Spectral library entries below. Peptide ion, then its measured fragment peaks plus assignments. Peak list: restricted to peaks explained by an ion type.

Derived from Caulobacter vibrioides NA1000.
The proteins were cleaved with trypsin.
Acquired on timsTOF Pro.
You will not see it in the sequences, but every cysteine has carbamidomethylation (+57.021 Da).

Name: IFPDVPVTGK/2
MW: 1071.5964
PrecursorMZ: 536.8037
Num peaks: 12
233.163 6 a2
261.159 2 b2
296.197 1 int. VPV
305.177 1 y3
312.152 4 int. PDV
340.195 1 b3-H2O
501.302 22 y5
508.273 7 int. PDVPV
600.368 14 y6
715.398 12 y7
812.449 100 y8
959.521 3 y9
Posterior probability: 0.99